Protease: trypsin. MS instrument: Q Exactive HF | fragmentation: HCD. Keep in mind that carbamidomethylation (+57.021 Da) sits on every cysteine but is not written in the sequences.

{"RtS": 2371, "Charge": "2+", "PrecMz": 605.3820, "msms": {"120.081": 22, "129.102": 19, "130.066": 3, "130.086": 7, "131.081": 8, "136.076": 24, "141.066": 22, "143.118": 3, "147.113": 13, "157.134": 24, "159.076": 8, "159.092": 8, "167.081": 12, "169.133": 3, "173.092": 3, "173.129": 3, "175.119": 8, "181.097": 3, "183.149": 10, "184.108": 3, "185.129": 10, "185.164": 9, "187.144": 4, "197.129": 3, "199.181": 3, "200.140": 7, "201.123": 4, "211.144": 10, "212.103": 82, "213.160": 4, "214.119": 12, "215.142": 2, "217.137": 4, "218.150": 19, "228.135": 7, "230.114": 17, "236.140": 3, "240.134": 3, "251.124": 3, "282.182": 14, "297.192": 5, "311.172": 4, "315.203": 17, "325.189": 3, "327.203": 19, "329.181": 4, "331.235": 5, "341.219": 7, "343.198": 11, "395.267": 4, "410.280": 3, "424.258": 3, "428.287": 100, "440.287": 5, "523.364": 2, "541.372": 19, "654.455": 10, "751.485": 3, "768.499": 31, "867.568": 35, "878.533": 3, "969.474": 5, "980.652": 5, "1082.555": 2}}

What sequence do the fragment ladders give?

A precursor at m/z 605.3820 with charge 2+ means a neutral mass of 1208.749 Da.

From the C-terminus, the y series, with water plus one proton (19.018) as its origin:
y1 147.113: +128.095 = K
y2 218.150: +71.037 = A
y3 331.235: +113.085 = L/I
y4 428.287: +97.052 = P
y5 541.372: +113.085 = L/I
y6 654.455: +113.083 = L/I
y7 768.499: +114.044 = N
y8 867.568: +99.069 = V
y9 980.652: +113.084 = L/I
End of the y ladder to MH+: 229.10 = a mass that would fit Q + T

b series, reading in from the N-terminus, initial value a proton (1.007):
b2 159.076: +158.069 = a mass that would fit A + S, or G + T
b3 230.114: +71.038 = A
b4 343.198: +113.084 = L/I

Combined: (158.069 Da)ALVNLLPLAK. These steps give only the mass of each gap. Mass does not tell L from I, so L stands for either.

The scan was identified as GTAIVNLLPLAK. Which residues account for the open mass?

158.069 = GT (calculated 158.069)
The whole peptide comes to 1208.749 Da, against 1208.749 measured.

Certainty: 99%
Annotation:
y4: 428.287
b3-H2O: 212.103
y8: 867.568
y7: 768.499
internal AI-CO: 157.134
b2-H2O: 141.066
y2: 218.150
y5: 541.372
y1-H2O: 129.102
internal IVN: 327.203
b3: 230.114
a4: 315.203
internal PLA: 282.182
y1: 147.113
internal VN: 214.119
b4: 343.198
y6: 654.455
internal LP: 211.144
internal LP-CO: 183.149
internal AI: 185.129
internal IV-CO: 185.164
b2: 159.076
a2: 131.081
internal NL: 228.135
y1-NH3: 130.086
internal NLL: 341.219
y2-H2O: 200.140
internal IVNL: 440.287
y9: 980.652
y3: 331.235
internal IV: 213.160
y2-NH3: 201.123
internal LPLA: 395.267
y4-H2O: 410.280
b4-H2O: 325.189
b5-H2O: 424.258
internal TA: 173.092